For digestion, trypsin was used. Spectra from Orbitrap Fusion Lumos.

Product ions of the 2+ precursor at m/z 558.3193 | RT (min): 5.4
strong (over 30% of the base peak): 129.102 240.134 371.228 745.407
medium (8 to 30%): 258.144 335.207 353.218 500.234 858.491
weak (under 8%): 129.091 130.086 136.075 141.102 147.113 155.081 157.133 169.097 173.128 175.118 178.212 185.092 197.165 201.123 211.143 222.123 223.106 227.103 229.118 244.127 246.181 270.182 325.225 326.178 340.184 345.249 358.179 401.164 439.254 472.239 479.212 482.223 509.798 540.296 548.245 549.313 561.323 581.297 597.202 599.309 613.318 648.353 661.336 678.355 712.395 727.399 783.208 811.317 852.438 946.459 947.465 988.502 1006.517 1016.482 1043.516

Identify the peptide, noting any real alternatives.
  EKLPSSEVVK (prob. 0.99)

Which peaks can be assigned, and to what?
y1-H2O 129.102
y1-NH3 130.086
y1 147.113
internal PS 185.092
internal EV-CO 201.123
internal LP 211.143
internal EV 229.118
b2-H2O 240.134
y2 246.181
b2 258.144
y3 345.249
b3-H2O 353.218
b3 371.228
internal PSSE 401.164
internal PSSEV 500.234
p-H2O 2+ 549.313
y5 561.323
y6 648.353
y7-H2O 727.399
y7 745.407
b8-H2O 852.438
y8 858.491

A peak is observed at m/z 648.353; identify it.
At m/z 648.353: y6, corresponding to the last 6 residues (SSEVVK), charge 1+.

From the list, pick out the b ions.
b2 and b3.